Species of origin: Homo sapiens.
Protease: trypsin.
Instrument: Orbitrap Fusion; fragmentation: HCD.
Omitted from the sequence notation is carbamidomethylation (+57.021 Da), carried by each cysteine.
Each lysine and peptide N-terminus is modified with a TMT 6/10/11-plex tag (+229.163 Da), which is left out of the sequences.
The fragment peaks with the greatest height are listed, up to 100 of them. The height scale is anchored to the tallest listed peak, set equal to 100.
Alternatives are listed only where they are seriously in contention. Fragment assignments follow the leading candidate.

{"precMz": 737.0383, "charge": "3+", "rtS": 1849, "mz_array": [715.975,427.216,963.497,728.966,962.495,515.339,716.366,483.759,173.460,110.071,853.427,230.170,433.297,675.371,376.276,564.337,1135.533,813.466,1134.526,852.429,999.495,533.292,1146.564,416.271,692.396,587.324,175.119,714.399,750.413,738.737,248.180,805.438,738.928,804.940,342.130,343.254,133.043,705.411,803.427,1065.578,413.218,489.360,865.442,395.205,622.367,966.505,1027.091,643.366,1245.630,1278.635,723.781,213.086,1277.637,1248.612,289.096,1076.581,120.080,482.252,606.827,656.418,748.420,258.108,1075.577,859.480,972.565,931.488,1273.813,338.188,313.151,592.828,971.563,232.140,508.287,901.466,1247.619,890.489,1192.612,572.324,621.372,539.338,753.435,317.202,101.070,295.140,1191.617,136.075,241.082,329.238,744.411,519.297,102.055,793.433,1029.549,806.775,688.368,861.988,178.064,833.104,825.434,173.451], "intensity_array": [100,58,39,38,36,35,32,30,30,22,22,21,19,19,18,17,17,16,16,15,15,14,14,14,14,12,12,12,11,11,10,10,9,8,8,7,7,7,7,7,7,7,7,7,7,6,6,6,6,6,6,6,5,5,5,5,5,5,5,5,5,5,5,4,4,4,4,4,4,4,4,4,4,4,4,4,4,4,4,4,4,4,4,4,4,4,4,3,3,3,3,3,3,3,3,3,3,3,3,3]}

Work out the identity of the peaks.
175.119,y1 +R
232.140,y2 +G
395.205,y3 +Y
508.287,y4 +L
621.372,y5 +L
750.413,y6 +E
865.442,y7 +D
962.495,y8 +P
1075.577,y9 +L
1277.637,y11 +SD
317.202,b1 +S
416.271,b2 +V
515.339,b3 +V
675.371,b4 +C
803.427,b5 +Q
1134.526,b8 +ESD
1247.619,b9 +L
101.070,immonium Q
102.055,immonium E
133.043,immonium C(cam)
136.075,immonium Y
230.170,cleaved tag
963.497,y8 13C
1076.581,y9 13C
1135.533,b8 13C
1248.612,b9 13C
1278.635,y11 13C

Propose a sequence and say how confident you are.
SVVCQESDLPDELLYGR
Match probability: 0.99